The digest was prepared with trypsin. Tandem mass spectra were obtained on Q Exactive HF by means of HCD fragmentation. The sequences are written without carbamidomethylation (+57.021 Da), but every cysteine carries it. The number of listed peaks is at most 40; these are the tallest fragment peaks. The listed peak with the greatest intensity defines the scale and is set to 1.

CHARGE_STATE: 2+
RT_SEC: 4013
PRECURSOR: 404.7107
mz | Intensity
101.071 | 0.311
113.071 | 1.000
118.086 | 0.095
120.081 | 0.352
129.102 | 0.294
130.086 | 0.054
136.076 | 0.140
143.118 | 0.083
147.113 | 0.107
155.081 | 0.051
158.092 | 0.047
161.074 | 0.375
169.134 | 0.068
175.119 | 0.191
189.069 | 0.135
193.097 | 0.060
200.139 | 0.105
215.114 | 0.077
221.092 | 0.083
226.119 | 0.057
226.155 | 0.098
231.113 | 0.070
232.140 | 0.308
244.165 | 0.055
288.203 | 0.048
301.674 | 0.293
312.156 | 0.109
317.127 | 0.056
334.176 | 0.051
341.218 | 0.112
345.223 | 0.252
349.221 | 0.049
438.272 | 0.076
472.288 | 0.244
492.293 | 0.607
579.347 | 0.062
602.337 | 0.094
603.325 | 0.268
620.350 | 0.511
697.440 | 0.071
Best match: GMQFLGR [high]
Modified residues: none
Formula: C35H57N11O9S
Monoisotopic mass: 807.4061 Da
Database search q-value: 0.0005
Neutral mass: 807.407 Da
Residues whose order the peaks leave open: G1-M2
Annotated peaks:
y4: 492.293
y5: 620.350
a2: 161.074
imm. F: 120.081
imm. Q: 101.071
y2: 232.140
y5-NH3: 603.325
y3: 345.223
y1: 175.119
b2: 189.069
y2-NH3: 215.114
b3: 317.127
y1-NH3: 158.092